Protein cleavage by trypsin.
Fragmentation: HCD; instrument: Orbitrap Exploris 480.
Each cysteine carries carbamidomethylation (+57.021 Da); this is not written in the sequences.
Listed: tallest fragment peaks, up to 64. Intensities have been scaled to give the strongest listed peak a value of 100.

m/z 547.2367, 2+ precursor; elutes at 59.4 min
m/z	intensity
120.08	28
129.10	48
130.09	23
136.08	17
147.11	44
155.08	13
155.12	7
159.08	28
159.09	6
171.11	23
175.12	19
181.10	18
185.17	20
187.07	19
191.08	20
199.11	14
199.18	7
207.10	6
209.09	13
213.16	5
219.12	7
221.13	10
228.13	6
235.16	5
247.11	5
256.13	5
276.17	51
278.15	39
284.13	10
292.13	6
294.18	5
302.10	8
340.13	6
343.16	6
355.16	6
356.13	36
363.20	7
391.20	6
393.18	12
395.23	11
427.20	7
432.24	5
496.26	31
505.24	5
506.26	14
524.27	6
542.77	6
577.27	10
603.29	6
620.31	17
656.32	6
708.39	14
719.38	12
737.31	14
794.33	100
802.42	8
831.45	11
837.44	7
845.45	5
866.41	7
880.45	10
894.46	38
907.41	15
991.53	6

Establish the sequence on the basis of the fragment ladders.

Precursor record: m/z 547.2367 | charge 2+ | neutral mass 1092.459 Da.

y-ion ladder, read starting at the C-terminus, from H2O plus a proton (19.018):
y1 175.12: +156.10 = R
y2 276.17: +101.05 = T
y3 391.20: +115.03 = D
y4 577.27: +186.07 = W
y5 737.31: +160.04 = C(+57.02)
y6 794.33: +57.02 = G
y7 907.41: +113.08 = L/I
Gap from the last y ion to MH+: 186.06 = perhaps A + D, or E + G (order unknown)

That gives [gap 186.06]LGCWDTR; these steps do not settle the rest. I and L are not distinguished.

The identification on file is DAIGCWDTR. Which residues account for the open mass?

DA accounts for the 186.06 gap (calc. 186.064).
Calculated mass 1092.466 Da; observed 1092.459 Da.

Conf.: probable, 90%
Peaks accounted for: 794.33 y6+; 276.17 y2+; 159.08 a2+; 187.07 b2+; 175.12 y1+; 907.41 y7+; 737.31 y5+; 577.27 y4+; 391.20 y3+; 159.09 imm(W)
Probably co-isolated: TPGEALETFK (2+), giving 147.11 y1+; 199.11 b2+; 256.13 b3+; 294.18 y2+; 395.23 y3+; 524.27 y4+; 708.39 y6+; 837.44 y7+; 894.46 y8+